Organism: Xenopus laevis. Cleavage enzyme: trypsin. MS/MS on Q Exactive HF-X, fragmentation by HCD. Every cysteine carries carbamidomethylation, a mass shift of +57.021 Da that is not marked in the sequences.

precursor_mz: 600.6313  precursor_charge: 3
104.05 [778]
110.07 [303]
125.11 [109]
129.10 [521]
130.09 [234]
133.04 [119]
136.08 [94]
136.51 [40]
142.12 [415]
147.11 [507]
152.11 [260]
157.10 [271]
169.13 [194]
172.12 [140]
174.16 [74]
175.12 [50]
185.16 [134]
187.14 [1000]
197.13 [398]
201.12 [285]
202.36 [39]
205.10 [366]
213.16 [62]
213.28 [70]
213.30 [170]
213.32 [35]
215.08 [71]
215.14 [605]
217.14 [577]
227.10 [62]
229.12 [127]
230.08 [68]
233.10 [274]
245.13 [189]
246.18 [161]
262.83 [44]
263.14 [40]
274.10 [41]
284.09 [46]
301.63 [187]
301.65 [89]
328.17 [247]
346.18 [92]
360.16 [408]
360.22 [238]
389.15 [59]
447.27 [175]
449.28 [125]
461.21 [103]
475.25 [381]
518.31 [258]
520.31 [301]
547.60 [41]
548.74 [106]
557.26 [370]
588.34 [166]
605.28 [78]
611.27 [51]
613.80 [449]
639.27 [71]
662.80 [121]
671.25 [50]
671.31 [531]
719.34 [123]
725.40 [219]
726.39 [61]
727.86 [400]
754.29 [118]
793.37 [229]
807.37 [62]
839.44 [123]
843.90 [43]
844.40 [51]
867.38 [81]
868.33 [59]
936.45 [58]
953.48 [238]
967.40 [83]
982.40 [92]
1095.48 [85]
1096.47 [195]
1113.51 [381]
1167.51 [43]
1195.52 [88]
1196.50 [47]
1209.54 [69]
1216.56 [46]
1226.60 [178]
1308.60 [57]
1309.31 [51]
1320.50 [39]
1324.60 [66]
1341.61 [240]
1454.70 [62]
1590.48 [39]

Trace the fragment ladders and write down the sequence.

Precursor m/z 600.6313 at 3+ works out to 1798.872 Da neutral mass.

y series, read from the C-terminus, starting from water plus a proton (19.018):
y1 147.11: +128.09 = K
y2 246.18: +99.07 = V
y3 360.22: +114.04 = N
y4 475.25: +115.03 = D
y5 588.34: +113.09 = L/I
y6 725.40: +137.06 = H
y7 839.44: +114.04 = N
y8 953.48: +114.04 = N
y9 1113.51: +160.03 = C(+57.02)
y10 1226.60: +113.09 = L/I
y11 1341.61: +115.01 = D
y12 1454.70: +113.09 = L/I
From the final y ion to the full peptide (MH+): 345.18 = unidentified residues

Here is the b series, read from the N-terminus and starting from a proton (1.007):
b2 215.14: +214.13 = possibly L/I + T (order not shown)
b3 346.18: +131.04 = M

Result: (214.13 Da)MLDLCNNHLDNVK, incomplete where a mass is shown. Read L as L or I.

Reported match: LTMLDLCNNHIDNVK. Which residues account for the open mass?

The gap of 214.13 is LT, calculated 214.132.
Its calculated mass is 1798.871 Da, and the precursor gives 1798.872.

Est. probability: 0.99
Explained peaks:
104.05	Imm-M
110.07	Imm-H
129.10	y1-H2O
130.09	y1-NH3
133.04	Imm-C(cam)
147.11	y1
187.14	a2
197.13	b2-H2O
201.12	internal LD-CO
205.10	internal TM-CO
215.08	internal TM-H2O
215.14	b2
217.14	internal ML-CO
229.12	internal LD
230.08	internal DN
233.10	internal TM
245.13	internal ML
246.18	y2
328.17	b3-H2O
346.18	b3
360.16	internal MLD
360.22	y3
389.15	internal DLC
461.21	internal TMLD
475.25	y4
548.74	y9-NH3++
557.26	y9++
588.34	y5
605.28	y10-NH3++
613.80	y10++
662.80	y11-NH3++
671.31	y11++
719.34	y12-NH3++
725.40	y6
727.86	y12++
793.37	y13++
839.44	y7
843.90	y14++
844.40	y14++ 13C
936.45	y8-NH3
953.48	y8
1113.51	y9
1195.52	b10-NH3
1226.60	y10
1308.60	b11-NH3
1324.60	y11-NH3
1341.61	y11
1454.70	y12